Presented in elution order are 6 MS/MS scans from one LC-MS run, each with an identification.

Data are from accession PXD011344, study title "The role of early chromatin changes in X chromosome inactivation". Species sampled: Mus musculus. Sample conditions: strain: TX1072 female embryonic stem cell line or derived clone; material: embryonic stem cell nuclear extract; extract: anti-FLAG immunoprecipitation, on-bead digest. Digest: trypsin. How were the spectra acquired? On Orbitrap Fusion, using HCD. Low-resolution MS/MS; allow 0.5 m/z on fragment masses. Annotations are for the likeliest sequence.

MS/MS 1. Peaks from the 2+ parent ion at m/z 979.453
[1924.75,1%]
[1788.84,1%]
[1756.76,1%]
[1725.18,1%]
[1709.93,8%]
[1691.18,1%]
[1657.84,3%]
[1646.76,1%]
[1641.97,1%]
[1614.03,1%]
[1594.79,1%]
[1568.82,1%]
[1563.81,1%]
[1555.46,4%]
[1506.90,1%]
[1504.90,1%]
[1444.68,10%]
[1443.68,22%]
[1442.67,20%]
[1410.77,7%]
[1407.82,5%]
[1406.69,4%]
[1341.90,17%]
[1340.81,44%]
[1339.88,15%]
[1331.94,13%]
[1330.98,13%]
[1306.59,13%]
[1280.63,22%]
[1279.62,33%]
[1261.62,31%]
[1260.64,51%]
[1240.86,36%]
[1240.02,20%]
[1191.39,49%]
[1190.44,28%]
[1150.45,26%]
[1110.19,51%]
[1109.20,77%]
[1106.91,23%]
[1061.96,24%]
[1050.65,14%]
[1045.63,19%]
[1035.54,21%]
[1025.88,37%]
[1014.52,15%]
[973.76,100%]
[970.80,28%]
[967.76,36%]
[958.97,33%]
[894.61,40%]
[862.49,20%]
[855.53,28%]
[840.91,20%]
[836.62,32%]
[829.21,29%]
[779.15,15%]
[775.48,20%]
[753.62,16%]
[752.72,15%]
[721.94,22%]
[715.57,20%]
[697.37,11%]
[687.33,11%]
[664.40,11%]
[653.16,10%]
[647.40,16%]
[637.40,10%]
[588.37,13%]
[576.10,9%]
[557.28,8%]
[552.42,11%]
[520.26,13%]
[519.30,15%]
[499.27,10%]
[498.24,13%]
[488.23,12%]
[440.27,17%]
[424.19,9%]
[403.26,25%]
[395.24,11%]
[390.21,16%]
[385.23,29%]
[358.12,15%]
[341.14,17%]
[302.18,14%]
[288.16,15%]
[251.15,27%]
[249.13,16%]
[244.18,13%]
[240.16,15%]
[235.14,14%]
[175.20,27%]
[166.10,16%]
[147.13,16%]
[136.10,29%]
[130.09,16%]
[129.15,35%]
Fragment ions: 175.20 is y1+, 390.21 is y4+, 519.30 is y5+, 647.40 is y6+, 775.48 is y7+, 1035.54 is y9+, 1150.45 is y10+, 576.10 is y10++, 1279.62 is y11+, 1442.67 is y12+, 721.94 is y12++, 1555.46 is y13+, 829.21 is y14++, 894.61 is y15++, 302.18 is b3+, 403.26 is b4+, 1568.82 is b13+, 244.18 is y2-H2O+, 385.23 is b4-H2O+, 498.24 is b5-H2O+, 488.23 is a5+, 970.80 is p-H2O++, 136.10 is imm(Y), 1280.63 is y11+ iso1, 1443.68 is y12+ iso1
Candidate peptides:
* GLMTIYEDEMKQEAGSR, 99%
Chemical formula: C81H132N22O30S2 | Intensity explained: 28% | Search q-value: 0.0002 | From protein: Ubiquitin carboxyl-terminal hydrolase 53 (Usp53, P15975)

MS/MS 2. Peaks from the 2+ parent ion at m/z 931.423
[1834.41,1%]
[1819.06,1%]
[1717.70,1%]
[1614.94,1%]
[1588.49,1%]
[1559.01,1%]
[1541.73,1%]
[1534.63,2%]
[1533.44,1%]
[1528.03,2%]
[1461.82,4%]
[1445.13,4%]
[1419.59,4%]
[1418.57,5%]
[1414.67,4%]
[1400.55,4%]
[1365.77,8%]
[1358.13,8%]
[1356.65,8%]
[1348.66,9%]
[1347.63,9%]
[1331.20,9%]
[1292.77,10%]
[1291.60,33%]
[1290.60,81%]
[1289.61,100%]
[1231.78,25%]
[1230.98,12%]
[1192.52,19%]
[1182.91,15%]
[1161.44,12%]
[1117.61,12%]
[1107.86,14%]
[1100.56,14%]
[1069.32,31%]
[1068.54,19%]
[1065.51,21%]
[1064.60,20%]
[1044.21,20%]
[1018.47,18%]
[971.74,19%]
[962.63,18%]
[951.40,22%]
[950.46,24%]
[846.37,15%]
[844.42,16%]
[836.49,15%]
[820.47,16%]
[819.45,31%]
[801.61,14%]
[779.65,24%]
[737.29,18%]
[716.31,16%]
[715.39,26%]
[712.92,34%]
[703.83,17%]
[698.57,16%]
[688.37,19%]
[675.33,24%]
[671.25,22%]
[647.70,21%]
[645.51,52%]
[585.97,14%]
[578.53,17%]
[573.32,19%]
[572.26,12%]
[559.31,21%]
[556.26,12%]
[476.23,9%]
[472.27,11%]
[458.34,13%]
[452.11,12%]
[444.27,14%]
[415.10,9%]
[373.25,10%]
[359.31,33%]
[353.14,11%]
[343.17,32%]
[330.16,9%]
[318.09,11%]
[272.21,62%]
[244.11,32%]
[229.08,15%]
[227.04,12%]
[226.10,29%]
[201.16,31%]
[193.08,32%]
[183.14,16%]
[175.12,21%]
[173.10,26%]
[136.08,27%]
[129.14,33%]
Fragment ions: 175.12 is y1+, 272.21 is y2+, 359.31 is y3+, 472.27 is y4+, 559.31 is y5+, 688.37 is y6+, 819.45 is y7+, 950.46 is y8+, 1064.60 is y9+, 1192.52 is y10+, 1289.61 is y11+, 645.51 is y11++, 1418.57 is y12+, 201.16 is b2+, 330.16 is b3+, 444.27 is b4+, 573.32 is b5+, 1400.55 is y12-H2O+, 183.14 is b2-H2O+, 556.26 is b5-NH3+, 173.10 is a2+, 820.47 is y7+ iso1, 1290.60 is y11+ iso1, 1419.59 is y12+ iso1
Candidate peptides:
* SLENEPQNMMESLSPR, 99%
Chemical formula: C75H124N22O29S2 | Intensity explained: 39% | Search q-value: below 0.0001 | From protein: Pleckstrin homology-like domain family B member 2 (Phldb2, Q8K1N2)

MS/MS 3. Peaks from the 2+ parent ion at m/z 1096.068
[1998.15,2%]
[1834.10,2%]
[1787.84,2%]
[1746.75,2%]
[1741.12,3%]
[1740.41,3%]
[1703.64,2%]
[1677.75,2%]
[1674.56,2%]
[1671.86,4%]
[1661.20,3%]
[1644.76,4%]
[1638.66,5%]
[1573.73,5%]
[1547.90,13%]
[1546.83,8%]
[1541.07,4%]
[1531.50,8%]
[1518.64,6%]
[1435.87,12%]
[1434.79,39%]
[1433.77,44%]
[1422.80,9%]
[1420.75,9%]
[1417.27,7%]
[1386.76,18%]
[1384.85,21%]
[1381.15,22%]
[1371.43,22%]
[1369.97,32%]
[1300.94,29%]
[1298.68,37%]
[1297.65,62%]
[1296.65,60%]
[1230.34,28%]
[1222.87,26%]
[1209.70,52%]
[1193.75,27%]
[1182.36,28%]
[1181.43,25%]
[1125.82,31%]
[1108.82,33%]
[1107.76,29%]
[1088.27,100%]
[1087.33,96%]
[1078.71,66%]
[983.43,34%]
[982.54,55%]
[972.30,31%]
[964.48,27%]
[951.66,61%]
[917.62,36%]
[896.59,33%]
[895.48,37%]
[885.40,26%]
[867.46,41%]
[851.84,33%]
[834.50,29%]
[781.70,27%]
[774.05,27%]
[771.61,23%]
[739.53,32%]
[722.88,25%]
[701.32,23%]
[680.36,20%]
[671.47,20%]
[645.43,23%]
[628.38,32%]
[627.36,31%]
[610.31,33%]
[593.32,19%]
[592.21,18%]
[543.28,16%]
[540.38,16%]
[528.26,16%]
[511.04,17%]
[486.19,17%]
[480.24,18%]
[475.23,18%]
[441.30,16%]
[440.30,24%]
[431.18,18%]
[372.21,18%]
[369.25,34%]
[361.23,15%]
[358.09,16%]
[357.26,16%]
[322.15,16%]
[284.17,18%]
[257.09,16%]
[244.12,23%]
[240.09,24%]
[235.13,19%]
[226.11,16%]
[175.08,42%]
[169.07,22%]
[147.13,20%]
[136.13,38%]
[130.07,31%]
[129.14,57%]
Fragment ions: 175.08 is y1+, 369.25 is y3+, 440.30 is y4+, 1209.70 is y11+, 1296.65 is y12+, 1433.77 is y13+, 1546.83 is y14+, 774.05 is y14++, 1834.10 is y17+, 917.62 is y17++, 645.43 is b6+, 895.48 is b8+, 982.54 is b9+, 1638.66 is b15+, 834.50 is y8-H2O+, 528.26 is b5-H2O+, 627.36 is b6-H2O+, 628.38 is b6-NH3+, 964.48 is b9-H2O+, 431.18 is a4+, 867.46 is a8+ or y16++, 1087.33 is p-H2O++, 983.43 is b9+ iso1, 1434.79 is y13+ iso1
Candidate peptides:
* NNETSVIHSLPFGELLAGHR, 98%
Chemical formula: C96H151N29O30 | Intensity explained: 33% | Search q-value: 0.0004 | From protein: Paternally-expressed gene 3 protein (Peg3, Q3URU2)

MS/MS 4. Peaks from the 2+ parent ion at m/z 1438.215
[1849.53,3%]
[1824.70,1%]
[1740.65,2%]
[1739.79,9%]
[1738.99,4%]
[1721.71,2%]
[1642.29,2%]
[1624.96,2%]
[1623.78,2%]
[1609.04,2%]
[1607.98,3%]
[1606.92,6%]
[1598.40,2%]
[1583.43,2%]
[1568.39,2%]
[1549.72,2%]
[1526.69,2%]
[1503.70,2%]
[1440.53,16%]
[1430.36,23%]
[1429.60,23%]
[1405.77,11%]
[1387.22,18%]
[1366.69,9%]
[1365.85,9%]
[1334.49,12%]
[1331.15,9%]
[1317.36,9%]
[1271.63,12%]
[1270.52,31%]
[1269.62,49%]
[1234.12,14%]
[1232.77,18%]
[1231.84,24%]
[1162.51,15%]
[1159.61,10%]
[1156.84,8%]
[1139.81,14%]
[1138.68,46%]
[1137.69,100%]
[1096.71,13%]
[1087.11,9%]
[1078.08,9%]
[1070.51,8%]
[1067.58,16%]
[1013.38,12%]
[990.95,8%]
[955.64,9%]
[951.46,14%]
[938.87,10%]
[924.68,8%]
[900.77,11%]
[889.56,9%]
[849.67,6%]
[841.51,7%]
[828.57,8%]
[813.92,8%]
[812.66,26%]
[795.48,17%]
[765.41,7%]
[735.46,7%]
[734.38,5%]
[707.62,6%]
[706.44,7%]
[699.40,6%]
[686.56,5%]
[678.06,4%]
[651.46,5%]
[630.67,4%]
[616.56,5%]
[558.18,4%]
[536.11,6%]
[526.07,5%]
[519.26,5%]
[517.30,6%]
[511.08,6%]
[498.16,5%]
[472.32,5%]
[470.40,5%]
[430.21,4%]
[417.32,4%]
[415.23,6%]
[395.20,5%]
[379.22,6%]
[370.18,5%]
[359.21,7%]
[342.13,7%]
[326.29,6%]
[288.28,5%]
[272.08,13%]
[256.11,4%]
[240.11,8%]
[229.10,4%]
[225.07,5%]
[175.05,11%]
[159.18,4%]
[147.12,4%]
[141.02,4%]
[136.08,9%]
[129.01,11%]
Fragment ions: 175.05 is y1+, 359.21 is y3+, 430.21 is y4+, 517.30 is y5+, 828.57 is y8+, 1137.69 is y11+, 1606.92 is y16+, 519.26 is b4+, 795.48 is b6+, 1067.58 is b9+, 1269.62 is b11+, 1526.69 is b14+, 1623.78 is b15+, 812.66 is b15++, 1096.71 is y22-H2O++, 1721.71 is b16-NH3+, 1429.60 is p-H2O++, 1138.68 is y11+ iso1, 1270.52 is b11+ iso1, 1607.98 is y16+ iso1, 1624.96 is b15+ iso1
Candidate peptides:
* RSQFFEQGSSDSVAPDLPVPTLSAPSR, 99%
Chemical formula: C125H195N35O43 | Intensity explained: 39% | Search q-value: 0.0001 | From protein: LIM domain only 7 (Lmo7, E9PYF4)

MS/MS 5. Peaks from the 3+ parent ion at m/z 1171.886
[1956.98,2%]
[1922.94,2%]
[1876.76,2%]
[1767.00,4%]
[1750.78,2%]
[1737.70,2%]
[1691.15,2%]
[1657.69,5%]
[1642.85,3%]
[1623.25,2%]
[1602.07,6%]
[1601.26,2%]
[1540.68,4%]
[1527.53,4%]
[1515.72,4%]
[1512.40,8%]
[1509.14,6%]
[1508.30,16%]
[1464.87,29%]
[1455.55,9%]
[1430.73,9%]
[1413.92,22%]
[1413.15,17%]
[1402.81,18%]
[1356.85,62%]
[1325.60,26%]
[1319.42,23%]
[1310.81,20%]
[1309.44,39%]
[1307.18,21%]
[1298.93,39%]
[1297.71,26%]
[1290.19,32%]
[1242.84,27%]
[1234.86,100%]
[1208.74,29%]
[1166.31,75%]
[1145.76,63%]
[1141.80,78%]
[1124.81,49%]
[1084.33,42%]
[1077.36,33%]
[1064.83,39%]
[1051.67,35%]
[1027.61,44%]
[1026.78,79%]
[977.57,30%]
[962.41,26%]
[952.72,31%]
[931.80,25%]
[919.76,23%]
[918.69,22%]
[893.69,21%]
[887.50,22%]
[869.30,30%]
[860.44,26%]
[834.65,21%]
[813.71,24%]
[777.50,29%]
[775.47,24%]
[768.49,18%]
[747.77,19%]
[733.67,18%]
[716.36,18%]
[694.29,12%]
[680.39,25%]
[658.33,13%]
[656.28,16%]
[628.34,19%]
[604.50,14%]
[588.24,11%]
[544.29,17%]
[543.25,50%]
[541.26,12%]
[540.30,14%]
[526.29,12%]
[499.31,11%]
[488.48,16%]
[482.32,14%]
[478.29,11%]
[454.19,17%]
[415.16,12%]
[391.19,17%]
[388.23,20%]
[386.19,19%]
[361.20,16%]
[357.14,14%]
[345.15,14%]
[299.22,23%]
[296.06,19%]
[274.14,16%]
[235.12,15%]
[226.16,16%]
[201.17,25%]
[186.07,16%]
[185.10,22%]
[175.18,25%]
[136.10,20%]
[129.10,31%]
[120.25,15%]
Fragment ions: 175.18 is y1+, 543.25 is y5+, 680.39 is y6+, 777.50 is y14++, 1737.70 is y16+, 869.30 is y16++, 962.41 is y18++, 1026.78 is y20++, 1084.33 is y21++, 1141.80 is y22++, 1234.86 is y23++, 1298.93 is y24++, 1356.85 is y25++, 1413.15 is y26++, 1464.87 is y27++, 1508.30 is y28++, 1657.69 is y31++, 201.17 is b2+, 499.31 is b5+, 1124.81 is b22++, 526.29 is y5-NH3+, 1290.19 is y24-H2O++, 296.06 is b3-H2O+, 482.32 is b5-NH3+, 860.44 is y16-H2O++ or y24-H2O+++, 1166.31 is p-H2O+++, 120.25 is imm(F), 544.29 is y5+ iso1
Candidate peptides:
* LSLGQSCLDEWDDGASVALSEAHSQFSHPSLAR, 99%
Chemical formula: C150H229N43O53S | Intensity explained: 43% | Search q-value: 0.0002 | From protein: Unconventional myosin-XVIIIa (Myo18a, A0A4Y5WWJ7)

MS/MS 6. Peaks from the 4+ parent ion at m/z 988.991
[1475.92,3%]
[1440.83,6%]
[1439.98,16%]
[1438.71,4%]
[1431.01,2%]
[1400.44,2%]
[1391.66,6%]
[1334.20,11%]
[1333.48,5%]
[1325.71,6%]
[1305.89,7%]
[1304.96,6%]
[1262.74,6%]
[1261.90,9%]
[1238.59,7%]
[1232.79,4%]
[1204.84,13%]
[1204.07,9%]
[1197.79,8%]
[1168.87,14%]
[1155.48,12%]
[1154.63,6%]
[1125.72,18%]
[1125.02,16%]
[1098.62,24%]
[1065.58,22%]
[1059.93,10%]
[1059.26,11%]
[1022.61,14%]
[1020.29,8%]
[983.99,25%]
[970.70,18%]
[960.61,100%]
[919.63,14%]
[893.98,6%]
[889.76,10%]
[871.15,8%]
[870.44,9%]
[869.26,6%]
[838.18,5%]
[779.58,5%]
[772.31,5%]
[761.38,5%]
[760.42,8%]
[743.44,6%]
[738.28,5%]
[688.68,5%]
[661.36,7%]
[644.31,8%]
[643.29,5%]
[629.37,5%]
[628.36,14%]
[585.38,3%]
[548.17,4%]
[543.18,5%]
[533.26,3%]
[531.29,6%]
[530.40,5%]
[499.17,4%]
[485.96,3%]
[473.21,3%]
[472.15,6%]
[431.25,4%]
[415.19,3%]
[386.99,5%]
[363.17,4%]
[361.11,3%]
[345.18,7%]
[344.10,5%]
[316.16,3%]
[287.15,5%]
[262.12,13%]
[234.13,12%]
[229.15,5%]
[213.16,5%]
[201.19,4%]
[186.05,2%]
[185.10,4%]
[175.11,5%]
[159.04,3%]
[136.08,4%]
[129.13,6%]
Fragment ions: 175.11 is y1+, 431.25 is y3+, 386.99 is y6++, 919.63 is y7+, 838.18 is y14++, 970.70 is y16++, 1020.29 is y17++, 1125.02 is y19++, 1168.87 is y20++, 1204.07 is y21++, 1261.90 is y22++, 1439.98 is y26++, 960.61 is y26+++, 983.99 is y27+++, 1022.61 is y28+++, 1065.58 is y29+++, 1098.62 is y30+++, 262.12 is b2+, 363.17 is b3+, 548.17 is b5+, 661.36 is b6+, 760.42 is b7+, 345.18 is b3-H2O+, 531.29 is b5-NH3+, 743.44 is b7-NH3+, 1154.63 is b11-H2O+, 234.13 is a2+, 889.76 is y24+++ or b8+, 761.38 is b7+ iso1
Candidate peptides:
* NFTQGLVEDAPDGSDASPLVHQAEVAQQEFLEVKQR, 99%
Chemical formula: C171H266N48O60 | Intensity explained: 56% | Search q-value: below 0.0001 | From protein: Microtubule-actin cross-linking factor 1, isoforms 1/2/3/4 (Macf1, Q9QXZ0)